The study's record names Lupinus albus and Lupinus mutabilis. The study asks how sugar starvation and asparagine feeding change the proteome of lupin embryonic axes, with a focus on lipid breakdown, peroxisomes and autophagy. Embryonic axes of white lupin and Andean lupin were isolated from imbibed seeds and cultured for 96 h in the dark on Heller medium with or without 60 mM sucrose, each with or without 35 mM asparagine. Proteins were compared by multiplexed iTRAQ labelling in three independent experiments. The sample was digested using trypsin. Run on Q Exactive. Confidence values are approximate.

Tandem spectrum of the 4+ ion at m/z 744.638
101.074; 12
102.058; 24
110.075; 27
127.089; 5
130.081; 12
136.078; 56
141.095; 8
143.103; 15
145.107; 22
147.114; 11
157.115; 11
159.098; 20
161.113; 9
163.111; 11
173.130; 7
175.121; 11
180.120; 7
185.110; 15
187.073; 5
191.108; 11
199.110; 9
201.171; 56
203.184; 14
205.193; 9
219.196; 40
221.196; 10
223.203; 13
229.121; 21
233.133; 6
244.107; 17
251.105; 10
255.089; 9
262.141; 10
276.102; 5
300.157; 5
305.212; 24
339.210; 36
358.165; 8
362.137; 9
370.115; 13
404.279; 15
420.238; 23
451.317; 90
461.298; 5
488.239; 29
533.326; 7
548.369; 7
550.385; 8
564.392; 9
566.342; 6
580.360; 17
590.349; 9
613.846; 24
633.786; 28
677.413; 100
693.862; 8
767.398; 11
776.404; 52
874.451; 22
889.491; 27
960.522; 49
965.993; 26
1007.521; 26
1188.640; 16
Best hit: [+304.2054]-N[+0.9840]LGADLAIDYTVENFEDLPEK[+304.2054]
Estimated confidence: firm, 99%
Formula: C119[13C]14H207N29[15N]2O45
Monoisotopic mass: 2974.5273 Da
Matched intensity: 41%
Bonds covered: 10 of 20
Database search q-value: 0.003
Observed mass: 2974.523 Da
Labelled peaks: imm Y at 136.078, ADL internal at 300.157, intact tag at 305.212, y3++ at 339.210, b1 at 420.238, y1 at 451.317, b2 at 533.326, y2 at 580.360, b3 at 590.349, y3 at 677.413, b5 at 776.404, b6 at 889.491, b7 at 960.522, b9 at 1188.640